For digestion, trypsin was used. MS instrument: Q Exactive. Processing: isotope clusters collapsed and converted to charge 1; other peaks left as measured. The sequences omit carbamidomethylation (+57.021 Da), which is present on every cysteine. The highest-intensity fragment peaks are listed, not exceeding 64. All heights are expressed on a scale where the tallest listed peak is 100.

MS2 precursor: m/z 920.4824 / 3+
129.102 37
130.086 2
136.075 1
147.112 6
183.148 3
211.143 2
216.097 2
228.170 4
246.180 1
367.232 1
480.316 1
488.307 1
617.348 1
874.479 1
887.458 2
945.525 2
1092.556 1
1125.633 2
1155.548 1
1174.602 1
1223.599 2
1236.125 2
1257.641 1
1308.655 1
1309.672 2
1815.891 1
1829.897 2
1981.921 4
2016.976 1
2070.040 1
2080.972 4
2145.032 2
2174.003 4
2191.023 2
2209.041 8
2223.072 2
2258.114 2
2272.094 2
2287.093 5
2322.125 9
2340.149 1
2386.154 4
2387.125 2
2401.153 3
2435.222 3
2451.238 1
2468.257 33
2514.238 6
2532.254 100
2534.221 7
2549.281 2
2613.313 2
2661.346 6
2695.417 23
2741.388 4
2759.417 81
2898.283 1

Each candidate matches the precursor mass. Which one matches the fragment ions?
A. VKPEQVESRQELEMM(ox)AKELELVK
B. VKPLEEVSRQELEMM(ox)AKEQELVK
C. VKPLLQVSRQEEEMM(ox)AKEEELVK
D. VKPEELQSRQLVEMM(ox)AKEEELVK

The answer is VKPLLQVSRQEEEMM(ox)AKEEELVK, option C.

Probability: 0.90
Also possible: VKPLLQVSRQEEEM(ox)MAKEEELVK | 0.10
Annotated peaks (top candidate): 2532.254 [y21], 2759.417 [parent], 129.102 [y1-H2O], 2468.257 [y21-CH4SO], 2322.125 [y19], 2209.041 [y18], 2514.238 [b21], 147.112 [y1], 228.170 [b2], 2080.972 [y17], 1981.921 [y16], 2401.153 [b20], 2435.222 [y20], 2258.114 [y19-CH4SO], 130.086 [y1-NH3], 2613.313 [b22], 211.143 [b2-NH3], 1223.599 [y10], 887.458 [y22^3+], 945.525 [y8], 2191.023 [y18-H2O], 2272.094 [b19], 2145.032 [y18-CH4SO], 874.479 [y7], 1257.641 [b21^2+], 488.307 [y4], 617.348 [y5], 246.180 [y2], 1092.556 [y9], 2016.976 [y17-CH4SO]